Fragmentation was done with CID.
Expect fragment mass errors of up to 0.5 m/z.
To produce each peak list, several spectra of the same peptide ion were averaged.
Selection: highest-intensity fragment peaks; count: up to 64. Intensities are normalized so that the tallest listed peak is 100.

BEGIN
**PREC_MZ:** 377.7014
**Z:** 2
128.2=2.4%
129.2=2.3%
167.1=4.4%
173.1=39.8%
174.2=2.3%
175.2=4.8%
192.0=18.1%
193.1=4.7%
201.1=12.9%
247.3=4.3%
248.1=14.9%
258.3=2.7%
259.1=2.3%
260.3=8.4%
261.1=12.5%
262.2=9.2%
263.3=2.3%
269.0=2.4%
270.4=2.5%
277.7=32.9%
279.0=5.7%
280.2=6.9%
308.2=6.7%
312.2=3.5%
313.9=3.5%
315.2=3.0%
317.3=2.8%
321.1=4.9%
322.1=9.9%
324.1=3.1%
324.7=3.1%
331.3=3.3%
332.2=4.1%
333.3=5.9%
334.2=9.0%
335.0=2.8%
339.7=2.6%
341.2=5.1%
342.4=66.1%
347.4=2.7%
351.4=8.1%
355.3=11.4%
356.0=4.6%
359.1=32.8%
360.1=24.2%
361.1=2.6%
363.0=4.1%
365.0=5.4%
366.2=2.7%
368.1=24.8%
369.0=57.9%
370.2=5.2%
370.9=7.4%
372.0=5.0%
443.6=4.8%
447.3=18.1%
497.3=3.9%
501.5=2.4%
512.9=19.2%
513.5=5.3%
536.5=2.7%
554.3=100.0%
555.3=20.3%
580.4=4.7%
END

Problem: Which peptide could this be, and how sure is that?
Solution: SIGQGHR
Probability correct: 0.99
Also possible: none close

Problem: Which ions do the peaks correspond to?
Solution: 173.1 a2, 175.2 y1, 201.1 b2, 277.7 y5(2+), 312.2 y2, 334.2 y6(2+), 368.1 b4-H2O, 497.3 y4, 554.3 y5, 555.3 y5 13C, 580.4 b6

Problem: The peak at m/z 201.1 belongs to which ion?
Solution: m/z 201.1 is assigned as b2, that is, the first 2 residues (SI), charge 1+.

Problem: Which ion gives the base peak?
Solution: m/z 554.3, ion y5, the last 5 residues (GQGHR), charge 1+.

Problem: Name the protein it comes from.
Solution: Putative glycine dehydrogenase (decarboxylating), mitochondrial (gcv2, Q09785), residues 664 to 670.

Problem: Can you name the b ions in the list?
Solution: b2 and b6.